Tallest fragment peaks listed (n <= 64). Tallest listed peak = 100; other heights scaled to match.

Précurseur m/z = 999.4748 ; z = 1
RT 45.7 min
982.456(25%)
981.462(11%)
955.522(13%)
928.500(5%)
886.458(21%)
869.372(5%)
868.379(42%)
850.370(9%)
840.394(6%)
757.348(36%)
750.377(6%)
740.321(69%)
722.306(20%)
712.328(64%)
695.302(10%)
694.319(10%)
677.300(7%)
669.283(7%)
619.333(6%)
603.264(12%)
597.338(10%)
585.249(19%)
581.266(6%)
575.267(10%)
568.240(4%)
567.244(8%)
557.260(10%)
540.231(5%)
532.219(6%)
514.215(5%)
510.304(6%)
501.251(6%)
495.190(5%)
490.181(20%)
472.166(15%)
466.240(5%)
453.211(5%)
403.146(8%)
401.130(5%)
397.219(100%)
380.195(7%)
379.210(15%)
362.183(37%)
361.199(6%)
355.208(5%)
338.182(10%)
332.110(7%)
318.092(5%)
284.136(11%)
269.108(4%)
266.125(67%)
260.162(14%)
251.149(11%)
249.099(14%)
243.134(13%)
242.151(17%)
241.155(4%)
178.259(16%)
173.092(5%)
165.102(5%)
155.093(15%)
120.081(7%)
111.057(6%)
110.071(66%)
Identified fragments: 260.162 [y2], 397.219 [y3], 510.304 [y4], 597.338 [y5], 173.092 [b2], 403.146 [b4], 490.181 [b5], 603.264 [b6], 740.321 [b7], 868.379 [b8], 242.151 [y2-H2O], 379.210 [y3-H2O], 472.166 [b5-H2O], 585.249 [b6-H2O], 722.306 [b7-H2O], 850.370 [b8-H2O], 575.267 [a6], 712.328 [a7], 981.462 [parent-H2O], 982.456 [parent-NH3], 251.149 [int(LH)], 266.125 [int(HQ)], 318.092 [int(DDS)], 332.110 [int(TDD)], 338.182 [int(SLH)], 453.211 [int(DSLH)], 466.240 [int(SLHQ)], 110.071 [Imm-H]
ID: ATDDSLHQL
ID confidence: 0.99
Mods: none | Calculated mass: 998.4669 Da | Mass error: +0.6 ppm | Intensity explained: 66% | Protein match: Squalene monooxygenase (SQLE, Q14534) | Taxon: Homo sapiens | Residues whose order the peaks leave open: A1-T2

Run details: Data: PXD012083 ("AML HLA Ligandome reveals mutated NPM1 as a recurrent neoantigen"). The sample under study is from Homo sapiens. Sample conditions: clinical group: acute myeloid leukemia; extract: HLA-bound peptides (immunoprecipitation). Undigested sample; no protease applied. Fragmentation used: HCD.